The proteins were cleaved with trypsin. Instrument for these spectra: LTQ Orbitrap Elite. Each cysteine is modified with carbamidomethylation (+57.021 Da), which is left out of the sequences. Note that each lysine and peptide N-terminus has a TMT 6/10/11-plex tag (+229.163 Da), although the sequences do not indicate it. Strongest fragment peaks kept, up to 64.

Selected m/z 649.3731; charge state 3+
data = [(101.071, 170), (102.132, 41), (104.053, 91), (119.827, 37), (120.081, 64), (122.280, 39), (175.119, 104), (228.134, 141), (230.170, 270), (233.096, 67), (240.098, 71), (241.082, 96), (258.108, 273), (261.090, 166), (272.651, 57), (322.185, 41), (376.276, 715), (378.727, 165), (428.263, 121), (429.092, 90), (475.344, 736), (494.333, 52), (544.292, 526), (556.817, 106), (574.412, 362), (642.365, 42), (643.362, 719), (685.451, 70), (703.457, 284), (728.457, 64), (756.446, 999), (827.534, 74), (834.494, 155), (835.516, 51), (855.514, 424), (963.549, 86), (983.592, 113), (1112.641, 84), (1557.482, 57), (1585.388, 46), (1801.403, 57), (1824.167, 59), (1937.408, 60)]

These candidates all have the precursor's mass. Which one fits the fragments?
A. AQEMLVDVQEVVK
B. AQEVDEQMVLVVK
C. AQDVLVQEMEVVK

Option C, AQDVLVQEMEVVK.

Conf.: 99%
Explained peaks:
mz,ion
101.071,imm. Q
104.053,imm. M
228.134,int(VQ)
230.170,whole tag
233.096,int(EM-CO)
240.098,int(QE-H2O)
258.108,int(QE)
261.090,int(EM)
376.276,y1
475.344,y2
544.292,b3
574.412,y3
643.362,b4
685.451,y4-H2O
703.457,y4
756.446,b5
834.494,y5
855.514,b6